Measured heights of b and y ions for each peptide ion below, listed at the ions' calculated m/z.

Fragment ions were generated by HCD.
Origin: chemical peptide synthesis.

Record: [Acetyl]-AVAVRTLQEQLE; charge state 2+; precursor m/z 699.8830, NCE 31
148.06=26.0% y1, 213.12=42.0% b2,
261.14=66.0% y2, 284.16=48.0% b3,
377.23=4.0% b7++, 383.23=12.0% b4,
389.20=7.0% y3, 441.26=11.0% b8++,
505.79=16.0% b9++, 518.25=4.0% y4,
539.33=24.0% b5, 569.81=3.0% b10++,
626.36=21.0% b11++, 640.38=12.0% b6,
646.30=3.0% y5, 753.46=57.0% b7,
881.52=79.0% b8, 1010.56=52.0% b9,
1016.54=12.0% y8, 1115.61=8.0% y9,
1138.62=100.0% b10, 1186.64=6.0% y10,
1251.71=6.0% b11

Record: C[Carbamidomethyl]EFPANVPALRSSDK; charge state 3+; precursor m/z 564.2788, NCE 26
147.11=4.0% y1, 290.08=42.0% b2,
437.15=19.0% b3, 437.24=18.0% y8++,
486.78=2.0% y9++, 543.80=3.0% y10++,
579.32=8.0% y11++, 605.24=2.0% b5,
627.84=100.0% y12++, 701.38=68.0% y13++,
719.28=9.0% b6, 765.90=5.0% y14++,
818.35=2.0% b7, 873.48=38.0% y8,
972.55=2.0% y9

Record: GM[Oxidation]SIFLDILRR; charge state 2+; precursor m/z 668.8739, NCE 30
175.12=76.9% y1, 205.06=7.7% b2,
292.10=7.7% b3, 466.79=7.7% y7++,
523.33=7.7% y8++, 557.39=100.0% y4,
566.85=23.1% y9++, 672.42=23.1% y5,
780.36=7.7% b7, 932.57=23.1% y7,
1162.63=15.4% b10

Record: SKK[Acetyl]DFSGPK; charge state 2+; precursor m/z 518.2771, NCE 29
147.11=6.0% y1, 216.13=27.0% b2,
244.17=8.0% y2, 301.19=9.0% y3,
386.24=13.0% b3, 388.22=7.0% y4,
410.71=6.0% y7++, 474.76=26.0% y8++,
501.27=7.0% b4, 535.29=17.0% y5,
648.34=2.0% b5, 650.31=36.0% y6,
735.37=2.0% b6, 792.39=6.0% b7,
820.42=100.0% y7

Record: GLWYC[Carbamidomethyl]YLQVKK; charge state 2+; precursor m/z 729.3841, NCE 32
147.11=22.0% y1, 171.11=16.0% b2,
275.21=33.0% y2, 357.19=50.0% b3,
374.28=21.0% y3, 469.76=6.0% y7++,
502.33=22.0% y4, 520.26=7.0% b4,
551.29=15.0% y8++, 615.42=24.0% y5,
644.33=36.0% y9++, 680.29=4.0% b5,
700.87=3.0% y10++, 778.48=37.0% y6,
843.35=3.0% b6, 938.51=98.0% y7,
956.43=3.0% b7, 1101.58=100.0% y8,
1183.56=1.0% b9, 1287.66=22.0% y9

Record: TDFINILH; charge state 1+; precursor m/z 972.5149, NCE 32
156.08=81.0% y1, 217.08=28.0% b2,
269.16=75.0% y2, 364.15=97.0% b3,
382.24=22.0% y3, 477.23=38.0% b4,
496.29=25.0% y4, 591.28=100.0% b5,
704.36=83.0% b6, 756.44=18.0% y6

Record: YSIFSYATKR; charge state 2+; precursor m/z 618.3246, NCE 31
175.12=9.0% y1, 251.10=26.0% b2,
363.20=3.0% y6++, 364.19=4.0% b3,
404.26=5.0% y3, 436.73=15.0% y7++,
475.30=10.0% y4, 493.28=16.0% y8++,
536.79=14.0% y9++, 638.36=22.0% y5,
725.39=70.0% y6, 872.46=100.0% y7,
985.55=27.0% y8, 1072.58=20.0% y9

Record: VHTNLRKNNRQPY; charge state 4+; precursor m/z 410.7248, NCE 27
182.08=3.0% y1, 237.13=14.0% b2,
279.13=17.0% y2, 361.21=4.0% b6++,
411.90=8.0% b10+++, 434.91=1.0% y10+++,
454.59=50.0% b11+++, 468.59=50.0% y11+++,
486.94=5.0% b12+++, 514.27=100.0% y12+++,
538.29=1.0% y8++, 594.83=2.0% y9++,
617.35=2.0% b10++, 651.85=4.0% y10++,
702.38=6.0% y11++

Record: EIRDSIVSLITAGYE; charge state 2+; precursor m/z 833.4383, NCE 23
148.06=18.0% y1, 243.13=1.0% b2,
311.12=59.0% y2, 368.15=44.0% y3,
399.24=3.0% b3, 439.18=43.0% y4,
450.74=2.0% b8++, 507.28=18.0% b9++,
540.23=100.0% y5, 563.83=33.0% b10++,
601.29=2.0% b5, 614.35=37.0% b11++,
649.87=12.0% b12++, 653.31=29.0% y6,
678.38=84.0% b13++, 714.38=17.0% b6,
759.91=24.0% b14++, 766.40=7.0% y7,
813.45=46.0% b7, 853.43=16.0% y8,
900.48=12.0% b8, 952.50=6.0% y9,
1013.56=40.0% b9, 1126.65=92.0% b10,
1227.69=32.0% b11, 1298.73=35.0% b12,
1355.75=38.0% b13, 1518.82=1.0% b14

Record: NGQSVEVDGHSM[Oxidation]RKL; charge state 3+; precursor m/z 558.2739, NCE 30
132.10=3.0% y1, 172.07=16.0% b2,
300.13=22.0% b3, 422.73=16.0% y7++,
480.24=7.0% y8++, 529.77=23.0% y9++,
594.30=66.0% y10++, 643.83=34.0% y11++,
687.35=100.0% y12++, 751.38=15.0% y13++,
779.89=14.0% y14++, 844.45=6.0% y7,
959.47=7.0% y8

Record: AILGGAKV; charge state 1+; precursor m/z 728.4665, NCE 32
185.13=39.0% b2, 246.18=86.0% y2,
298.21=13.0% b3, 317.22=30.0% y3,
355.23=7.0% b4, 374.24=35.0% y4,
412.26=34.0% b5, 431.26=93.0% y5,
483.29=52.0% b6, 544.35=100.0% y6,
611.39=21.0% b7, 657.43=7.0% y7

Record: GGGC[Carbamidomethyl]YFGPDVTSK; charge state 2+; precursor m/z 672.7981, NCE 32
115.05=3.0% b2, 147.11=6.0% y1,
172.07=5.0% b3, 234.14=13.0% y2,
332.10=17.0% b4, 335.19=33.0% y3,
434.26=14.0% y4, 495.17=8.0% b5,
549.29=3.0% y5, 587.27=2.0% y10++,
642.23=3.0% b6, 646.34=26.0% y6,
703.36=100.0% y7, 850.43=78.0% y8,
1013.49=42.0% y9

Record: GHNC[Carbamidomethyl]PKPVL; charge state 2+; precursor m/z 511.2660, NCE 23
132.10=5.0% y1, 195.09=59.0% b2,
231.17=2.0% y2, 309.13=12.0% b3,
328.22=35.0% y3, 347.66=3.0% b6++,
396.18=9.0% b7++, 445.72=100.0% b8++,
469.16=24.0% b4, 482.76=8.0% y8++,
553.37=17.0% y5, 694.31=29.0% b6,
713.40=13.0% y6, 827.44=70.0% y7,
890.43=7.0% b8

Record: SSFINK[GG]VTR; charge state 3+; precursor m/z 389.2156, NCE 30
175.07=29.0% b2, 175.12=27.0% y1,
276.17=70.0% y2, 309.19=9.0% y4++,
322.14=8.0% b3, 366.21=10.0% y5++,
375.24=76.0% y3, 422.75=10.0% y6++,
435.22=2.0% b4, 496.29=3.0% y7++,
617.37=39.0% y4, 731.42=100.0% y5,
844.50=23.0% y6